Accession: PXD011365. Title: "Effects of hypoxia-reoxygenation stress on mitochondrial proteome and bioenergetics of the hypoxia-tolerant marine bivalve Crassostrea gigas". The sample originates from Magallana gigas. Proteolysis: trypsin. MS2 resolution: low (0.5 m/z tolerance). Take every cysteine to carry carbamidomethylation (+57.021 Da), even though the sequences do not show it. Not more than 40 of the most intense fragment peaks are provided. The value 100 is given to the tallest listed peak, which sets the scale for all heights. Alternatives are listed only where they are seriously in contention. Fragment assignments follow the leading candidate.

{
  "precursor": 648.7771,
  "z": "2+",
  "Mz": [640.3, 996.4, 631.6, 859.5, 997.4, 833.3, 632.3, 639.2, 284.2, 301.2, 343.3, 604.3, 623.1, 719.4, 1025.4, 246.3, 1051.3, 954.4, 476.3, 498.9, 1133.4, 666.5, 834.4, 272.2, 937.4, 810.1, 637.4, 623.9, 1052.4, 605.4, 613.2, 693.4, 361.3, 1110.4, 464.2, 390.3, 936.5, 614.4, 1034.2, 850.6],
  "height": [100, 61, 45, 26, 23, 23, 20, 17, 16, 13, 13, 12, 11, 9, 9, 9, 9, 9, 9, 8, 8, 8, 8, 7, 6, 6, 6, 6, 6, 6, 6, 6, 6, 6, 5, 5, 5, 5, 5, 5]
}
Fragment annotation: 246.3 [y(2)], 361.3 [y(3)], 476.3 [y(4)], 604.3 [y(5)], 719.4 [y(6)], 833.3 [y(7)], 996.4 [y(8)], 498.9 [y(8)(2+)], 1110.4 [y(9)], 301.2 [b(2)], 464.2 [b(3)], 693.4 [b(5)], 936.5 [b(7)], 1051.3 [b(8)], 343.3 [y(3)-H2O], 284.2 [b(2)-NH3], 1034.2 [b(8)-NH3], 1133.4 [b(9)-NH3], 605.4 [y(5) isotope], 834.4 [y(7) isotope], 997.4 [y(8) isotope], 1052.4 [b(8) isotope]
Sequences that fit:
1. WNYNDQDDVK [0.99]
Mods: none
Molecular formula: C56H77N15O21
Monoisotopic mass: 1295.5418 Da
Error: -1.7 ppm
Matched intensity: 47%
Cleavages seen: 8 of 9
Measured neutral mass: 1295.540 Da